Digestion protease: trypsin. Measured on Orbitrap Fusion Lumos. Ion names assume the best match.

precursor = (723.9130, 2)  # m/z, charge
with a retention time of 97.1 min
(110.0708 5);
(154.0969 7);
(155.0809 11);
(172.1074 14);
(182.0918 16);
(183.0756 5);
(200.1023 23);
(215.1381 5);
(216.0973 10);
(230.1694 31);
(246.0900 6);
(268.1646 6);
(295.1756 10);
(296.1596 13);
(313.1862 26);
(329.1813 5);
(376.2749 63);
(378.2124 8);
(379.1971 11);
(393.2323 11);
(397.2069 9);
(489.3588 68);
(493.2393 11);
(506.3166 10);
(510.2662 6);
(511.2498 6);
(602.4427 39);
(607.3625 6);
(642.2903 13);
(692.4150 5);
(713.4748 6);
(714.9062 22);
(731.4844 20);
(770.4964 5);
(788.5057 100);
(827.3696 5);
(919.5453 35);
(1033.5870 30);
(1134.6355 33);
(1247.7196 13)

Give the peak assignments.
a2 = 172.1074; b2-H2O = 182.0918; b2-NH3 = 183.0756; b2 = 200.1023; int LT = 215.1381; int TN = 216.0973; whole tag = 230.1694; int NM = 246.0900; b3-H2O = 295.1756; b3-NH3 = 296.1596; b3 = 313.1862; int LTN = 329.1813; y1 = 376.2749; b4-NH3 = 397.2069; y2 = 489.3588; b5-H2O = 510.2662; b5-NH3 = 511.2498; y3 = 602.4427; b6-NH3 = 642.2903; y4-H2O = 713.4748; parent-H2O++ = 714.9062; y4 = 731.4844; y5-H2O = 770.4964; y5 = 788.5057; b8-H2O = 827.3696; y6 = 919.5453; y7 = 1033.5870; y8 = 1134.6355; y9 = 1247.7196

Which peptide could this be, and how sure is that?
  QALTNMGEILK(+229.16) | 0.99